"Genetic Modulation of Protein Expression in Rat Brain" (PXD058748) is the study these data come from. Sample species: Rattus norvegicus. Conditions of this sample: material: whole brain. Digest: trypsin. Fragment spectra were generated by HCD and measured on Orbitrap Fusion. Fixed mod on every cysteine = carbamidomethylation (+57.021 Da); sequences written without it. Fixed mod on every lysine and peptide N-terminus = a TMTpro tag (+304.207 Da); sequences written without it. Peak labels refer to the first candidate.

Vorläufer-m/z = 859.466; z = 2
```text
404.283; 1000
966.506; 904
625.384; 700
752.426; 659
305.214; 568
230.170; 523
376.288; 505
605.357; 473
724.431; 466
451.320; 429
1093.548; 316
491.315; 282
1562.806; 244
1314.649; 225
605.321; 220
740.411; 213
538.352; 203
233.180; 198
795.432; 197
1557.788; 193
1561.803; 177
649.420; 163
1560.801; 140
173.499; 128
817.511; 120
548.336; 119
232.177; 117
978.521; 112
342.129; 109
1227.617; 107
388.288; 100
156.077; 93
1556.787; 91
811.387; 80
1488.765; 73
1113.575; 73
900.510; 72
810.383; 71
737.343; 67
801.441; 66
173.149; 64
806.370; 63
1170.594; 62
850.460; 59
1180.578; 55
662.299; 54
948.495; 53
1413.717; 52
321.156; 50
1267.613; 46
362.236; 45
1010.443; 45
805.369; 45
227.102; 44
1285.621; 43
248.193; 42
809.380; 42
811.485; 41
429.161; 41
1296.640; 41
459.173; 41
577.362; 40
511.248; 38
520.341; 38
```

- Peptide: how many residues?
  11 residues in total.

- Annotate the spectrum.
  - y_1, 451.320
- y_2, 538.352
- y_3, 625.384
- y_4, 740.411
- y_6, 966.506
- y_7, 1113.575
- y_8, 1170.594
- y_9, 1227.617
- y_10, 1314.649
- b_1, 404.283
- b_2, 491.315
- b_3, 548.336
- b_4, 605.357
- b_5, 752.426
- b_7, 978.521
- b_8, 1093.548
- b_9, 1180.578
- b_10, 1267.613
- y_6-H2O, 948.495
- y_10-H2O, 1296.640
- a_1, 376.288
- a_3, 520.341
- a_4, 577.362
- a_5, 724.431
- p-H2O²⁺, 850.460
- internal-PE, 227.102
- internal-PED, 342.129
- internal-PEDS, 429.161
- cleaved tag, 305.214

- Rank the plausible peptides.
  VSGGFPEDSSK
Confidence: confident, 99%
Likely co-fragmented peptide: GQDPVVPAPTK (2+, m/z 859.01): b_3 605.321, y_3 649.420, b_5 801.441, y_5 817.511, b_6 900.510